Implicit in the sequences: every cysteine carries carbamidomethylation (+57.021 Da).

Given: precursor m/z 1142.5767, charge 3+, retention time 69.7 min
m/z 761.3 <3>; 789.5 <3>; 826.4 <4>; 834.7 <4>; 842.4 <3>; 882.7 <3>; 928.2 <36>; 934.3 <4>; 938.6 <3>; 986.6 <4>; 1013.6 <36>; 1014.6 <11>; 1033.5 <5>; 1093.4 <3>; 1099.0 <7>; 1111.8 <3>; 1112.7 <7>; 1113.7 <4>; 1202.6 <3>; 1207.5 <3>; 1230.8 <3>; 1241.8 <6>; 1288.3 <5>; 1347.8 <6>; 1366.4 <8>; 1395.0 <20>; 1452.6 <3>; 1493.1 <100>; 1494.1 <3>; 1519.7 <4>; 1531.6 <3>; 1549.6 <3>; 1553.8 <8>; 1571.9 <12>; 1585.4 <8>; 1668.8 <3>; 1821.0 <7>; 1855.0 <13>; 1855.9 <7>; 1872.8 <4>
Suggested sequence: EQALPVGGVELHPEDPPQYQEVPLDEAVTLR (prob. 90%)
Modifications: none
Molecular formula: C152H237N39O51
Theoretical neutral mass: 3424.7151 Da
Error: -2.0 ppm
Share of listed intensity explained: 76%
Bonds covered: 11 of 30
Protein: Transmembrane protein 132A (Tmem132a, Q922P8)
Stretches of unproven order: E1-A3, P5-V6, G8-V9, E10-H12, P13-D15, P17-Q20, P23-R31
Marked peaks: y16++ (928.2), b18-H2O++ (938.6), y9+ (1013.6), y9+ M+1 (1014.6), y10+ (1112.7), y10+ M+1 (1113.7), b12+ (1230.8), y11+ (1241.8), y22++ (1288.3), y24++ (1366.4), y25++ (1395.0), y27++ (1493.1), y28++ (1549.6), b15-H2O+ (1553.8), b15+ (1571.9), b16+ (1668.8), y16+ (1855.0), y16+ M+1 (1855.9)

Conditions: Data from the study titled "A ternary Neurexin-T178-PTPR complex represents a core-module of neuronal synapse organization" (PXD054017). Species listed for the study: Mus musculus and Rattus norvegicus. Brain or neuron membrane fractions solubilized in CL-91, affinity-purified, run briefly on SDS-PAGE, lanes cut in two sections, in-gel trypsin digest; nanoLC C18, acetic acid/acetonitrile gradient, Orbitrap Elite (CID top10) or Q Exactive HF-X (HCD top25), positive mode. Experimental condition: material: brain membrane fraction; treatment: affinity purification with anti-PTPRS; method: Orbitrap Elite, CID top10. Enzymatic digestion was performed using trypsin. Ion dissociation was performed by CID. MS2 resolution: low (0.5 m/z tolerance).